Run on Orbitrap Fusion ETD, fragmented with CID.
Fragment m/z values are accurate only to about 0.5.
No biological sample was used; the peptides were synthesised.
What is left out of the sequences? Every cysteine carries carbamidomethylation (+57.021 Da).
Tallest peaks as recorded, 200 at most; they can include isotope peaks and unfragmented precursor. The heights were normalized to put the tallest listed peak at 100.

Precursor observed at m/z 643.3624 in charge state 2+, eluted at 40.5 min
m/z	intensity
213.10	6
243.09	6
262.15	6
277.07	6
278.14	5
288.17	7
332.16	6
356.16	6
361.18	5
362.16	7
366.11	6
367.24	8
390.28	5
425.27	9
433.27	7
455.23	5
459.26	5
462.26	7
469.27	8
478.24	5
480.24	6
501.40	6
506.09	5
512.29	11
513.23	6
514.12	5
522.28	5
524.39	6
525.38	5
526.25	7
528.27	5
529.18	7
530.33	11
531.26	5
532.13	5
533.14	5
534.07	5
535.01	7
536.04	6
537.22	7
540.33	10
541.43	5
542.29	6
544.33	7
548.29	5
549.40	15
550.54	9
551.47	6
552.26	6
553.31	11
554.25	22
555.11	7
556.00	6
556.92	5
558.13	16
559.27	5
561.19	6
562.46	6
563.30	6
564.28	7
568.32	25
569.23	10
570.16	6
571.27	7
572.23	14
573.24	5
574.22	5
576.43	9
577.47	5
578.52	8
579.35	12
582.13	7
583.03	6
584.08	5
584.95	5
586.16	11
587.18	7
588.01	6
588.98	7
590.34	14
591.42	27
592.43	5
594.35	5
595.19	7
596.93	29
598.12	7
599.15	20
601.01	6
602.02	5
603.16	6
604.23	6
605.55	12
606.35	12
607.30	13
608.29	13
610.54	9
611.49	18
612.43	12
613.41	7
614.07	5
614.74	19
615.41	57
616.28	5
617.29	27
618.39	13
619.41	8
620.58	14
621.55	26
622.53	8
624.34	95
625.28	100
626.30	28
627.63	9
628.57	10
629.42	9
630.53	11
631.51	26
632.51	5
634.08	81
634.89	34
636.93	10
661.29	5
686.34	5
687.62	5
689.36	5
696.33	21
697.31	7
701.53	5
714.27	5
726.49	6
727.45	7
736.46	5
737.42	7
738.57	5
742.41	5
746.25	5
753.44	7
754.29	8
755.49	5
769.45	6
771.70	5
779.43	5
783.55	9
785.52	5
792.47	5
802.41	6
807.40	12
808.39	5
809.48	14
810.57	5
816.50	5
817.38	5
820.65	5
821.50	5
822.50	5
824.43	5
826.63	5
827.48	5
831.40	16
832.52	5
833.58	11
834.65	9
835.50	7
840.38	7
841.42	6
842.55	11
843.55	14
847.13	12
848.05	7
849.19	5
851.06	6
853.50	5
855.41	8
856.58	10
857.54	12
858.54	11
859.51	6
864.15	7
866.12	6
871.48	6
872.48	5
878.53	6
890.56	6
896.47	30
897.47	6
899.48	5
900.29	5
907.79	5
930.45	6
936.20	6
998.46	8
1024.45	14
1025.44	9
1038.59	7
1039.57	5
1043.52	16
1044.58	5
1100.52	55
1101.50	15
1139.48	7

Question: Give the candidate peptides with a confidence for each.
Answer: GKGFSIFSTLTK - 99%

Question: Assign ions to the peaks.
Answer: 634.08 (precursor-H2O 2+); 1100.52 (y10); 896.47 (y8); 696.33 (y6); 1043.52 (y9); 549.40 (y5); 1101.50 (y10 isotope); 590.34 (b6); 572.23 (b6-H2O); 809.48 (y7); 807.40 (b8-NH3); 462.26 (y4); 697.31 (y6 isotope); 362.16 (a4); 737.42 (b7); 1038.59 (b10); 1139.48 (b11); 243.09 (b3); 808.39 (b8-NH3 isotope); 361.18 (y3); 1044.58 (y9 isotope); 810.57 (y7 isotope); 824.43 (b8); 1039.57 (b10 isotope)